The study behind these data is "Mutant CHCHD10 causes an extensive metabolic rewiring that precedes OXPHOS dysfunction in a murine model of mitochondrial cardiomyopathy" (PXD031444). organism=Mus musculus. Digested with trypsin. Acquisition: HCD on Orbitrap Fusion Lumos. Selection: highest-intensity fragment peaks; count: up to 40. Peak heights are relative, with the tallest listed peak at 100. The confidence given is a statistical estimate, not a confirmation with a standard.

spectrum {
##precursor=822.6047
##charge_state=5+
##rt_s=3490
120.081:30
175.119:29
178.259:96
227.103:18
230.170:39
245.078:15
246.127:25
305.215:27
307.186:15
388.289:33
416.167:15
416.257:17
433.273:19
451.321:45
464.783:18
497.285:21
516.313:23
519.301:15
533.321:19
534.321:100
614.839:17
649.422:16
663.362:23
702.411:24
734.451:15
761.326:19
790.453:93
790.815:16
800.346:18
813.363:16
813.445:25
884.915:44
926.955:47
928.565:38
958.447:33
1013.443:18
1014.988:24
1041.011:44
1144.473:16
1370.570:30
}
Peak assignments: y(1) 175.12, y(6)²⁺ 497.29, y(13)²⁺ 884.92, y(14)²⁺ 958.45, y(15)²⁺ 1014.99, b(2) 433.27, b(3) 534.32, b(5) 702.41, b(12)²⁺ 926.96, b(14)²⁺ 1041.01, b(3)-H2O 516.31, b(6)-H2O 813.45, int DK(tmtpro)D 663.36, imm F 120.08, tag ion 305.22
Candidate: (tmtpro)-GATPAEDDEDK(tmtpro)DIDLFGSDEEEEDK(tmtpro)EAAR, fairly high, 90%
PTMs: a TMTpro tag on the N-terminus, a TMTpro tag on K11 and a TMTpro tag on K25 | Theoretical neutral mass: 4107.9702 Da | Explained intensity: 43% | Bonds covered: 9 of 28 | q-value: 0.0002 | Protein: Elongation factor 1-delta (Eef1d, P57776) | Position in protein: 145-173 | Residues whose order the peaks leave open: G1-A2, P4-A5, E6-D12, I13-D14, G17-E23, D24-A28